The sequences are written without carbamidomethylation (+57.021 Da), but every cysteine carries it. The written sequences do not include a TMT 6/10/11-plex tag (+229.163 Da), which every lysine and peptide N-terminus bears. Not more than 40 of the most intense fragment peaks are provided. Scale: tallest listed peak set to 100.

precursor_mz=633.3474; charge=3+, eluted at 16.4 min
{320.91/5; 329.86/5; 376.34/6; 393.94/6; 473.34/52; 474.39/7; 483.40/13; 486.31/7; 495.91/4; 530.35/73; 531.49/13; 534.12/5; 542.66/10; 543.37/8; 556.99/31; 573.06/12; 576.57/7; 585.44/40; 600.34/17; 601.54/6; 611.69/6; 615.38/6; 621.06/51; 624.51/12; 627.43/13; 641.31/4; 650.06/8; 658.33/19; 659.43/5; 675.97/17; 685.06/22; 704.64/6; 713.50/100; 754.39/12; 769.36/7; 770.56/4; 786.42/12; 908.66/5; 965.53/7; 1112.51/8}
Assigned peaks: 376.34 = y1 +K | 473.34 = y2 +P | 530.35 = y3 +G | 658.33 = y4 +Q | 329.86 = y4(2+) | 786.42 = y6 +GA | 393.94 = y6(2+) | 495.91 = y8(2+) +GF | 573.06 = y10(2+) +PG | 650.06 = y12(2+) +PG | 486.31 = b3 +QGA | 543.37 = b4 +G | 600.34 = b5 +G | 754.39 = b7 +PG | 965.53 = b10 +PGG | 483.40 = b10(2+) | 1112.51 = b11 +F | 556.99 = b11(2+) | 585.44 = b12(2+) +G | 621.06 = b13(2+) +A | 685.06 = b14(2+) +Q | 713.50 = b15(2+) +G | 769.36 = y6-NH3 | 675.97 = b14-H2O(2+) | 627.43 = p-H2O(3+) | 531.49 = y3 iso1 | 659.43 = y4 iso1 | 770.56 = y6-NH3 iso1
What it could be: {"QGAGGPGPGGFGAQGPK": "99%"}
Bonds covered: 12 of 16; Termini: one end was not made by the enzyme; Stretches of unproven order: Q1-A3, P6-G7, P8-G9

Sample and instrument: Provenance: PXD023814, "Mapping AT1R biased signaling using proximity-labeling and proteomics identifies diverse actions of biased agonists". Taxonomy: Homo sapiens. Conditions of this sample: material: cells (streptavidin-enriched proximity-labeled proteins); genotype: doxycycline-inducible AT1R-APEX overexpression; extract: biotin-streptavidin enrichment; method: TMT multiplexed labeling, Orbitrap. Proteolysis was carried out with trypsin. Dissociation method: CID. Fragments were measured at unit resolution, so match them within 0.5 m/z.